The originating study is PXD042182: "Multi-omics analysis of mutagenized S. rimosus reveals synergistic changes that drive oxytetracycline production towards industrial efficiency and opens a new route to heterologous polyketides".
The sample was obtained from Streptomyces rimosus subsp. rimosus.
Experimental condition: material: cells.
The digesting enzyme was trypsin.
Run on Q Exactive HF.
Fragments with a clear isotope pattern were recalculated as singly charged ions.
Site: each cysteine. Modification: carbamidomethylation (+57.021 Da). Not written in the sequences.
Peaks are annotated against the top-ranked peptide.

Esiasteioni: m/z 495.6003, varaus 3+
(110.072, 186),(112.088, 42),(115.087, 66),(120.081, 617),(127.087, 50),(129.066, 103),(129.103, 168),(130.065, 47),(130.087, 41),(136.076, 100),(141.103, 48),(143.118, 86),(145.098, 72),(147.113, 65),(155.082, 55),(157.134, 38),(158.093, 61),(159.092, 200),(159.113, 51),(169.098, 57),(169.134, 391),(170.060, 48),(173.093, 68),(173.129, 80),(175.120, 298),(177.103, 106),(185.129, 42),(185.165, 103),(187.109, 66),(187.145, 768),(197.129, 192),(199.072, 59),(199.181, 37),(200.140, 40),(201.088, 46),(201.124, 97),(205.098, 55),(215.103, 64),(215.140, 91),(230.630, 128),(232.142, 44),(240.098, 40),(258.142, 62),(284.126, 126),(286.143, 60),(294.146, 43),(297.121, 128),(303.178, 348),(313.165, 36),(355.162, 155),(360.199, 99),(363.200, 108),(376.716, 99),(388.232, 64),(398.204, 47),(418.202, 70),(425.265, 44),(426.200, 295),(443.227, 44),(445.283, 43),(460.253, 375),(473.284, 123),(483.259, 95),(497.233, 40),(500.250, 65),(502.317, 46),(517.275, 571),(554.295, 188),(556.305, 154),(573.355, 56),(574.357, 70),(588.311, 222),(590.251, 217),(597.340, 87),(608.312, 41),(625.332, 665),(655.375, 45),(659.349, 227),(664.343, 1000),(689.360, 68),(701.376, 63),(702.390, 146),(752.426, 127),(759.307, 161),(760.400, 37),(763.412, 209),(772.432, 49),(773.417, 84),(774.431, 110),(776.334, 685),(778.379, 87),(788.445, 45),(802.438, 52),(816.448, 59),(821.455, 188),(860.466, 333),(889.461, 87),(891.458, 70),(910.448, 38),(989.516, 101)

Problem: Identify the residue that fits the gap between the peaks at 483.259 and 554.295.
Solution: The two peaks differ by 71.036; this matches alanine (A), residue mass 71.037.

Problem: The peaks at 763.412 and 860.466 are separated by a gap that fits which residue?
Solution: Peak-to-peak difference 97.054; matches proline (P), residue mass 97.053.

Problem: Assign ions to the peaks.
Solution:
  175.120 y(1)
  363.200 y(3)
  460.253 y(4)
  230.630 y(4)^2+
  517.275 y(5)
  664.343 y(6)
  763.412 y(7)
  860.466 y(8)
  200.140 b(2)
  483.259 b(5)
  554.295 b(6)
  625.332 b(7)
  821.455 b(9)
  158.093 y(1)-NH3
  443.227 y(4)-NH3
  500.250 y(5)-NH3
  608.312 b(7)-NH3
  597.340 a(7)
  284.126 internal PAD
  286.143 internal PST
  355.162 internal APAD
  426.200 internal PADAA
  112.088 Imm-R-NH3
  120.081 Imm-F

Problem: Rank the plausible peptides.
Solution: KAPADAAPVFGPSTR (secure, 99%)